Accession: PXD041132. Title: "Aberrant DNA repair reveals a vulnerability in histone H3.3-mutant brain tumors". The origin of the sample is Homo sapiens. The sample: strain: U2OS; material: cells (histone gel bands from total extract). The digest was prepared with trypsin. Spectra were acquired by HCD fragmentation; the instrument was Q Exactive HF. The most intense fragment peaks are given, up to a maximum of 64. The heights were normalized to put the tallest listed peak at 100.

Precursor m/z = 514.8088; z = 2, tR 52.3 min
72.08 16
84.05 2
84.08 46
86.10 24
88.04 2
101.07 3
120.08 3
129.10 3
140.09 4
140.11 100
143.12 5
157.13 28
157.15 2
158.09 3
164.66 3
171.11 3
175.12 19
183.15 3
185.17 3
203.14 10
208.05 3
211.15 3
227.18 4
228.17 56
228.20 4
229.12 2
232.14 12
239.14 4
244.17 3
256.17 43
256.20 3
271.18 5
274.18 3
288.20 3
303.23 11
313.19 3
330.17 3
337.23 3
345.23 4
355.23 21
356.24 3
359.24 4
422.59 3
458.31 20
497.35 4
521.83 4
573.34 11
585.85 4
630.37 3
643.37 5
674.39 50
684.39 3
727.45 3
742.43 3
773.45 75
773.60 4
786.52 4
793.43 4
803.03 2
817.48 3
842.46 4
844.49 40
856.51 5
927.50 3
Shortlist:
* K(+56.03)AVTDLLGR (strong, 90%)
Modifications: propionylation on K1
Molecular formula: C45H81N13O14
Theoretical neutral mass: 1027.6026 Da
Precursor mass error: +0.4 ppm
Matched intensity: 61%
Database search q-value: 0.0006
Protein: Actin nucleation-promoting factor WASL (WASL, O00401)
Protein's organism: Homo sapiens
Order taken from the database: none
Assignments:
- immonium V, 72.08
- immonium L/I, 86.10
- immonium D, 88.04
- internal AV-CO, 143.12
- a1, 157.13
- y1-NH3, 158.09
- internal AV, 171.11
- y1, 175.12
- internal LL, 227.18
- a2, 228.17
- internal DL, 229.12
- y2, 232.14
- b2-NH3, 239.14
- b2, 256.17
- internal TDL, 330.17
- y3, 345.23
- b3, 355.23
- y4, 458.31
- y5, 573.34
- y6, 674.39
- b6, 684.39
- y7, 773.45
- y8, 844.49